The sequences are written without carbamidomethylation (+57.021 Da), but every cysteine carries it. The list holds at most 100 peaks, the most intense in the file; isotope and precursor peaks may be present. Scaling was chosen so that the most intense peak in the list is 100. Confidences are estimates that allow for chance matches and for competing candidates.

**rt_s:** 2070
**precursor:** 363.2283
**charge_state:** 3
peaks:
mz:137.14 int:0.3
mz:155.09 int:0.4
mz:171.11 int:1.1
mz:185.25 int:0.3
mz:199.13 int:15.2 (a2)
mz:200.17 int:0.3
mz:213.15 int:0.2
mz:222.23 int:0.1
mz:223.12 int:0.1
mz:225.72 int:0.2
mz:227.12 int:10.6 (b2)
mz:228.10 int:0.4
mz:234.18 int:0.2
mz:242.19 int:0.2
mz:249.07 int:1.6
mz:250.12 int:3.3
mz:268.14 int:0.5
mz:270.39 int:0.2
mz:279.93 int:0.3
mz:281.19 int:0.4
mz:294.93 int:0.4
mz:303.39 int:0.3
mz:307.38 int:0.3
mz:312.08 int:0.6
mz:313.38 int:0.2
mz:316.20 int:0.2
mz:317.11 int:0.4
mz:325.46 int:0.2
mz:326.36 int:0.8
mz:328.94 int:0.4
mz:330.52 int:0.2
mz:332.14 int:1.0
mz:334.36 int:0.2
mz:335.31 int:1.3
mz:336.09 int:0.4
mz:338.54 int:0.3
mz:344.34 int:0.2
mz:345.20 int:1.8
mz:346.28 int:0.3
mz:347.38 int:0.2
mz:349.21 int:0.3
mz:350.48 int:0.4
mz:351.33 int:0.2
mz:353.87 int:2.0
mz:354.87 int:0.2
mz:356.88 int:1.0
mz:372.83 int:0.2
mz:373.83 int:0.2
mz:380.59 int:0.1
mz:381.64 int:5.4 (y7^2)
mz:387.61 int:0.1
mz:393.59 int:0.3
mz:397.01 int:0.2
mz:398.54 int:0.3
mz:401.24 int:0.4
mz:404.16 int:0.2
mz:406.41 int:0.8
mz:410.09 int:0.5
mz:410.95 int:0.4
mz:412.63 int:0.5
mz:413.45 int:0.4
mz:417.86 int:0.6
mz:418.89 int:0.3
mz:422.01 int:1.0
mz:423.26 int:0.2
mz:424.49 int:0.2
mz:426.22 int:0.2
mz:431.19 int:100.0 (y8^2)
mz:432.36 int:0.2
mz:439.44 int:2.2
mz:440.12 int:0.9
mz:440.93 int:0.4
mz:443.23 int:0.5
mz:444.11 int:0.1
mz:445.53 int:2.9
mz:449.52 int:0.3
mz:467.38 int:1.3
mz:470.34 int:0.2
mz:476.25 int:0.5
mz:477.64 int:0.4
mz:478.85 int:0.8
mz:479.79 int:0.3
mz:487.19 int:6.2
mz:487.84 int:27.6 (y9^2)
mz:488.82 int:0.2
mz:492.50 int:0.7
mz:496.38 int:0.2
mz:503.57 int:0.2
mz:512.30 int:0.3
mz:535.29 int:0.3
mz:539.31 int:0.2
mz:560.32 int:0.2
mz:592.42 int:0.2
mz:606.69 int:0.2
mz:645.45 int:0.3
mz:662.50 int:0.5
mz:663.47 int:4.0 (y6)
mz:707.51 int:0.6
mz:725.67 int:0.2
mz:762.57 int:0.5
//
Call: ILVVGAEK[+8.0142]DK[+8.0142] (confidence 99%)
Elemental formula: C36[13C]12H86N8[15N]4O15
Mass error: +1.0 ppm
Explained intensity: 76%
Backbone bonds with an ion: 4 of 9
Organism: Staphylococcus aureus

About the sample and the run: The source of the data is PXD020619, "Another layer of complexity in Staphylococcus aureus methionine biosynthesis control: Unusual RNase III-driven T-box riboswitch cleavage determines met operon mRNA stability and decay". The biological material was derived from Staphylococcus aureus subsp. aureus str. Newman. The protease here was trypsin. MS2 fragmentation method: CID. Fragment tolerance: 0.5 m/z.